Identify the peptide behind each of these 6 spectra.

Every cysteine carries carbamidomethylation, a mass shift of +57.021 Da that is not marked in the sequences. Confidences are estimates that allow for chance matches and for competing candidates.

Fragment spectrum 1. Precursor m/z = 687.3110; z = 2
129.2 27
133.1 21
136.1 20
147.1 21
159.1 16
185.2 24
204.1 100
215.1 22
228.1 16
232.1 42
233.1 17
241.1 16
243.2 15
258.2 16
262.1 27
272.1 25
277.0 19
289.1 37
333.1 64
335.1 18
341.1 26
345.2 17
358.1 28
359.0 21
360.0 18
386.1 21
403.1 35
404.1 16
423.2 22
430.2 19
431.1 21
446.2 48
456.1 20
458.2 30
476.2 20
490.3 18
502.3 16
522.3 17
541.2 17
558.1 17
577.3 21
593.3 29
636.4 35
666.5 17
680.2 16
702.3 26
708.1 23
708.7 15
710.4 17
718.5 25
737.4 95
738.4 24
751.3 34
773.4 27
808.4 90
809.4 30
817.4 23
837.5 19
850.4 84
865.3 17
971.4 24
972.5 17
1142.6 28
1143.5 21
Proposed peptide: CAGNYAGSFLADK
Confidence: confident, 99%
Chemical formula: C59H88N16O20S; Intensity explained: 47%
Marked peaks: y1 147.1; y2 262.1; y3 333.1; y4 446.2; y5 593.3; y6 680.2; y7 737.4; y8 808.4; y9 971.4; y11 1142.6; b2 232.1; b3 289.1; b4 403.1; y1-18 129.2; b4-17 386.1; a1 133.1; a2 204.1; imm Y 136.1; y7 M+1 738.4; y8 M+1 809.4; y9 M+1 972.5; y11 M+1 1143.5

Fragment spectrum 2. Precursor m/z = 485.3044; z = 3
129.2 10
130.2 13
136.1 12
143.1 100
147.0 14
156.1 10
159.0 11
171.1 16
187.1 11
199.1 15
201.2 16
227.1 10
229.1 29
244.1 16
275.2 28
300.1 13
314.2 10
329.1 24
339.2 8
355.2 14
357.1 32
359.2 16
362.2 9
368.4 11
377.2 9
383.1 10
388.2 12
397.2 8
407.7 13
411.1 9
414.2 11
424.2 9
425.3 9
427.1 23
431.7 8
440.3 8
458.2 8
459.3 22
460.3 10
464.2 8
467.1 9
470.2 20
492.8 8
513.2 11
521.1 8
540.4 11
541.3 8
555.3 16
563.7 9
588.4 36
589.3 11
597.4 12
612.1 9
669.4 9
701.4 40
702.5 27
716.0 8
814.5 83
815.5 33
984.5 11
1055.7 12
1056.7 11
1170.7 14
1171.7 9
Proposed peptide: GIIDAGIIIEAIKK
Confidence: confident, 99%
Chemical formula: C67H120N16O19; Intensity explained: 51%
Marked peaks: y1 147.0; y2 275.2; y3 388.2; y4 459.3; y5 588.4; y6 701.4; y7 814.5; y7^2 407.7; y8^2 464.2; y9 984.5; y9^2 492.8; y9^3 329.1; y10 1055.7; y11 1170.7; b2 171.1; b5 470.2; b8^2 377.2; b8-18^2 368.4; a2 143.1; y5 M+1 589.3; y7 M+1 815.5; y11 M+1 1171.7

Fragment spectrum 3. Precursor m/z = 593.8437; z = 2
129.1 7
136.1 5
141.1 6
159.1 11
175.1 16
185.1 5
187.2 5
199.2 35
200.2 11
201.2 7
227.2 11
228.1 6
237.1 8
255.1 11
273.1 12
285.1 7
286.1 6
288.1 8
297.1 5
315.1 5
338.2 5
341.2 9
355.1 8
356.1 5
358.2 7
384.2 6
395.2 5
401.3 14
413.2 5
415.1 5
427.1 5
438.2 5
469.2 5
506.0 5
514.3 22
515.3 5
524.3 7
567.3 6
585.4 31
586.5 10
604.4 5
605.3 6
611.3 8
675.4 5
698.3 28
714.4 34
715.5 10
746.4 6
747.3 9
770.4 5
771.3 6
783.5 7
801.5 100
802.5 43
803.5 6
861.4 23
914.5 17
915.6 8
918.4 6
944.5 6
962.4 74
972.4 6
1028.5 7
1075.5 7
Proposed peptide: GTNLSEAILIR
Confidence: confident, 99%
Chemical formula: C51H91N15O17; Intensity explained: 49%
Marked peaks: y1 175.1; y2 288.1; y3 401.3; y4 514.3; y5 585.4; y6 714.4; y7 801.5; y8 914.5; y9 1028.5; b2 159.1; b3 273.1; y3-17 384.2; y7-18 783.5; b2-18 141.1; b3-18 255.1; a4 358.2; y4 M+1 515.3; y5 M+1 586.5; y6 M+1 715.5; y7 M+1 802.5; y8 M+1 915.6

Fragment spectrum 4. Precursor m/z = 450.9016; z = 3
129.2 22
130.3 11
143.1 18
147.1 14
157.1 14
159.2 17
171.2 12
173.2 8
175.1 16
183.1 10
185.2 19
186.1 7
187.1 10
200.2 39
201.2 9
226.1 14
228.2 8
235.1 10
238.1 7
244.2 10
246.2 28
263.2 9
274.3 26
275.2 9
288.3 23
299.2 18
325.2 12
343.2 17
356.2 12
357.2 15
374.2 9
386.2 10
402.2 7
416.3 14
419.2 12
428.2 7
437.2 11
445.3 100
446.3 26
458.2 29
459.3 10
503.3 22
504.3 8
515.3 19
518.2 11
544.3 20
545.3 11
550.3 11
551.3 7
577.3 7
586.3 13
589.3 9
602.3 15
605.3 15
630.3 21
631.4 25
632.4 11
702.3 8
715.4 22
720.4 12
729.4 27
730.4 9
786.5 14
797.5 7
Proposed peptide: DKVDFDSVAQVK
Confidence: confident, 99%
Chemical formula: C59H95N15O21; Intensity explained: 41%
Marked peaks: y1 147.1; y2 246.2; y3 374.2; y4 445.3; y6 631.4; b2 244.2; b3 343.2; b4 458.2; b5 605.3; b6 720.4; y2-18 228.2; y3-18 356.2; y3-17 357.2; y4-17 428.2; b2-18 226.1; b3-18 325.2; b6-18 702.3; a5 577.3; y5 or b10-18^2 544.3; y4 M+1 446.3; b4 M+1 459.3; y6 M+1 632.4

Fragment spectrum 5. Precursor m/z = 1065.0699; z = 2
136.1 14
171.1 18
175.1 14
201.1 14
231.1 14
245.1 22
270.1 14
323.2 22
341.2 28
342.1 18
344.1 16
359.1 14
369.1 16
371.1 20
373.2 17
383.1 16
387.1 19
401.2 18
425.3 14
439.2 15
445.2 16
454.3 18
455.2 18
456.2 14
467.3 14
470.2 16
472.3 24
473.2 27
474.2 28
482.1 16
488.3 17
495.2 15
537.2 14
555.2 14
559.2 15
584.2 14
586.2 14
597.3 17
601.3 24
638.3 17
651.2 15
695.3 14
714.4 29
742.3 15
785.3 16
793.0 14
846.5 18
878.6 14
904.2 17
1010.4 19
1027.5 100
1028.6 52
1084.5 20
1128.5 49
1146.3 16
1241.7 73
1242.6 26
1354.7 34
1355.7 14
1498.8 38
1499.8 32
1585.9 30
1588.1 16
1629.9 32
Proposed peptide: VADTIMGSLLTPSELQNLAR
Confidence: confident, 99%
Chemical formula: C91H157N25O31S; Intensity explained: 54%
Marked peaks: y1 175.1; y4 473.2; y5 601.3; y6 714.4; y9 1027.5; y10 1128.5; y11 1241.7; y12 1354.7; y14 1498.8; y15 1629.9; b2 171.1; b4 387.1; y3-18 341.2; y4-18 455.2; y5-17 584.2; y9-17 1010.4; b4-18 369.1; b5-18 482.1; b11-18 1084.5; a5 472.3; y3 or a4 359.1; y9 M+1 1028.6; y11 M+1 1242.6; y12 M+1 1355.7; y14 M+1 1499.8

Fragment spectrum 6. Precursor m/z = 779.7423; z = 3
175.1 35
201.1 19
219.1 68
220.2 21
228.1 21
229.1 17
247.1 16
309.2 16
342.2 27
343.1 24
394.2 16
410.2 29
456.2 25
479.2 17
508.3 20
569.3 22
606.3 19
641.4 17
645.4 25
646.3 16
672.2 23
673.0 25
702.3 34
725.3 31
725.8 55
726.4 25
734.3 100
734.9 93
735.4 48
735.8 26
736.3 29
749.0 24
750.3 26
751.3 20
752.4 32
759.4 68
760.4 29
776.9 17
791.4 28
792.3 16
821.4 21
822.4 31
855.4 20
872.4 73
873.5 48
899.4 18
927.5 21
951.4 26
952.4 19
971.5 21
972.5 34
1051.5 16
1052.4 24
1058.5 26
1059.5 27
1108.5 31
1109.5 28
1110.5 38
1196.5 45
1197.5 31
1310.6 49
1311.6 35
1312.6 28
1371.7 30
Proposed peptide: INNNLVTTPPNTSVLNNQVER
Confidence: confident, 99%
Chemical formula: C98H165N31O35; Intensity explained: 28%
Marked peaks: y1 175.1; y5 645.4; y6 759.4; y7 872.4; y8 971.5; y9 1058.5; y13^2 734.3; b2 228.1; b3 342.2; b4 456.2; b5 569.3; y7-17 855.4; y6 M+1 760.4; y7 M+1 873.5

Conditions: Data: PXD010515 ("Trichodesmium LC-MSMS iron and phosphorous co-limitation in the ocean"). The sample under study is from Trichodesmium erythraeum IMS101. The sample: strain: IMS101. Enzymatic digestion was performed using trypsin. The instrument used was Orbitrap Fusion. Expect fragment mass errors of up to 0.5 m/z.